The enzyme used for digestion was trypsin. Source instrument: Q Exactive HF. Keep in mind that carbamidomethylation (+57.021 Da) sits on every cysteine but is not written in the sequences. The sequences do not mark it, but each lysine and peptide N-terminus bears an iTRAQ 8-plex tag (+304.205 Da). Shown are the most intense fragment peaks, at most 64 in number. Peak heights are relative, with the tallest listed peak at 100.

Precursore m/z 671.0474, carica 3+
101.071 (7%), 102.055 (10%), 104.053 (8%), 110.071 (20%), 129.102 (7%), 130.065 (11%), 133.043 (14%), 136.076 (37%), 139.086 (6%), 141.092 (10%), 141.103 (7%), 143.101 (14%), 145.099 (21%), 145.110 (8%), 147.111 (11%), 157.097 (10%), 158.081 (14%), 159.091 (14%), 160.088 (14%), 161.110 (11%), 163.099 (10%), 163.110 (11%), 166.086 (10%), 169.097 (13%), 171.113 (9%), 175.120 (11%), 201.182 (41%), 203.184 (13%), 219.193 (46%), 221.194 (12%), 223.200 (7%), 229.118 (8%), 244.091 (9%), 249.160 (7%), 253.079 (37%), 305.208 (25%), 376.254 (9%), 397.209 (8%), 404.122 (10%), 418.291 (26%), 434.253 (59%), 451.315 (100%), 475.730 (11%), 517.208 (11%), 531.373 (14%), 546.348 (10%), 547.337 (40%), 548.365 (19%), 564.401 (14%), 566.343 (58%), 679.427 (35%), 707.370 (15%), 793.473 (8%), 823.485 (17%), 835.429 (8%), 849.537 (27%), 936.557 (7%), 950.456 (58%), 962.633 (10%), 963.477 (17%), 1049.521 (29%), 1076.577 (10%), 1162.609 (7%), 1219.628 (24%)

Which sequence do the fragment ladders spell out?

The precursor has m/z 671.0474 and charge 3+, which gives a neutral mass of 2010.120 Da.

y-ion ladder, read starting at the C-terminus, from H2O plus a proton (19.018):
y1 451.315: +432.297 = K(+304.21)
y2 566.343: +115.028 = D
y3 679.427: +113.084 = L/I
y5 849.537: +170.110 = a gap that fits A + V, or G + L/I (order open)
MH+ minus the last y ion: 1161.59 = a gap of unknown composition

b ions, from the N-terminus, starting at a proton (1.007):
b1 434.253: +433.246 = E with the terminal +304.21
b2 547.337: +113.084 = L/I
b3 707.370: +160.033 = C(+57.02)
b4 835.429: +128.059 = Q
b5 950.456: +115.027 = D
b6 1049.521: +99.065 = V
b7 1162.609: +113.088 = L/I
b8 1219.628: +57.019 = G

Across the two ladders, b 1219.628 to the complement of y 679.427: 113.08 = L/I

The peptide EICQDVLGLLDK is the match, with a theoretical mass of 2010.128 Da. The mass differences alone cannot distinguish L from I.

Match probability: 99%
Peaks accounted for: 101.071 (Imm-Q) | 102.055 (Imm-E) | 133.043 (Imm-C(cam)) | 404.122 (int. CQD) | 434.253 (b1) | 451.315 (y1) | 517.208 (int. ICQD) | 547.337 (b2) | 566.343 (y2) | 679.427 (y3) | 707.370 (b3) | 835.429 (b4) | 849.537 (y5) | 950.456 (b5) | 1049.521 (b6) | 1162.609 (b7) | 1219.628 (b8)